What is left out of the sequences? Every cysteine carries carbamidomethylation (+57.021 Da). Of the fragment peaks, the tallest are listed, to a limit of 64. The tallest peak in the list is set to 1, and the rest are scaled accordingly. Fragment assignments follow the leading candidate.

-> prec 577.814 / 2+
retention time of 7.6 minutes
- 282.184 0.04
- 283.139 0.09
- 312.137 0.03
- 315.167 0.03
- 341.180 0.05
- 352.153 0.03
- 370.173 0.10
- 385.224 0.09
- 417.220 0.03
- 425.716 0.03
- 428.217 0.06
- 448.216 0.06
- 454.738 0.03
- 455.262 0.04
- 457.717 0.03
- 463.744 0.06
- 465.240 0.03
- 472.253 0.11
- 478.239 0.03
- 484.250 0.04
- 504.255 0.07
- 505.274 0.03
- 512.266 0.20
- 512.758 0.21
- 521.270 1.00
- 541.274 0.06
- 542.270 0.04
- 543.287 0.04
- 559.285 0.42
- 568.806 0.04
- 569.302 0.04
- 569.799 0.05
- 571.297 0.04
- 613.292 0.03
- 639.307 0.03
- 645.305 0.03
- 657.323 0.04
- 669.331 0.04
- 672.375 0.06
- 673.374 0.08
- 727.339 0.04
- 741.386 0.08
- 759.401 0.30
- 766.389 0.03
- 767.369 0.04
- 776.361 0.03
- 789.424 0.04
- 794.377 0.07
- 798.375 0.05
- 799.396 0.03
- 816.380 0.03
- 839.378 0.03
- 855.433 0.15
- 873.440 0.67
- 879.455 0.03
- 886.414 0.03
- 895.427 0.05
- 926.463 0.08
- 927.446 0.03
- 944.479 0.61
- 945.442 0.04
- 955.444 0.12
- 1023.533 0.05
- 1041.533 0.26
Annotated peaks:
m/z 282.18: b3
m/z 283.14: internal-PAN
m/z 315.17: internal-NSI
m/z 370.17: internal-PANS
m/z 385.22: y3
m/z 428.22: y8-H2O²⁺
m/z 463.74: y9-H2O²⁺
m/z 465.24: b5-H2O
m/z 472.25: y4
m/z 512.27: y10-H2O²⁺
m/z 512.76: y10-NH3²⁺
m/z 521.27: y10²⁺
m/z 541.27: y5-H2O
m/z 559.29: y5
m/z 568.81: precursor-H2O²⁺
m/z 569.30: precursor-NH3²⁺
m/z 569.80: precursor-NH3²⁺ 13C
m/z 672.38: y6
m/z 741.39: y7-H2O
m/z 759.40: y7
m/z 855.43: y8-H2O
m/z 873.44: y8
m/z 926.46: y9-H2O
m/z 927.45: y9-NH3
m/z 944.48: y9
m/z 1023.53: y10-H2O
m/z 1041.53: y10
Shortlist:
* IPANSISSHTK	99%
Chemical formula: C49H83N15O17; Theoretical neutral mass: 1153.6091 Da; Share of listed intensity explained: 77%; Measured neutral mass: 1153.613 Da

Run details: Taxonomy: Adineta vaga. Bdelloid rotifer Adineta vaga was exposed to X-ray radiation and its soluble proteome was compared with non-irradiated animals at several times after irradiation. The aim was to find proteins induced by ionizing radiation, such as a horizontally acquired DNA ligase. Sample details: material: whole animal soluble protein extract. Digestion was done with trypsin. The mass spectrometer was timsTOF Pro.